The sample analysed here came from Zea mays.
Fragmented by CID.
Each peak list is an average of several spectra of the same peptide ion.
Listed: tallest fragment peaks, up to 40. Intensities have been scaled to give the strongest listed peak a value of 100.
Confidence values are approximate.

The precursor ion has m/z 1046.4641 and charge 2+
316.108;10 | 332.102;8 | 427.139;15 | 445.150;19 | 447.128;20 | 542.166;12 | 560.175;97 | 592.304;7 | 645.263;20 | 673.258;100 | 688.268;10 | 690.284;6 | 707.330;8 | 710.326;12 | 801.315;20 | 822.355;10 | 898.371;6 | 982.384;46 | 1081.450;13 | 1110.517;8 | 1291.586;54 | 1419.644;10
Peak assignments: y6 (592.30), y7 (707.33), y8 (822.36), y9 (982.38), y10 (1081.45), y12 (1291.59), y13 (1419.64), y13²⁺ (710.33), b3 (316.11), b4 (445.15), b5 (560.18), b6 (673.26), b7 (801.32), b8 (898.37), b10 (1110.52), b4-H2O (427.14), b5-H2O (542.17), a6 (645.26), internal-DSE (332.10), internal-DSED (447.13)
Rank 1: (+42.01)-ADSEDIQPLVC(+57.02)DN(+0.98)GTGMVK (prob. 99%)
PTMs: acetylation on the N-terminus, carbamidomethylation on C11 and deamidation on N13; Chemical formula: C85H138N22O35S2; Intensity explained: 97%; Bonds covered: 11 of 18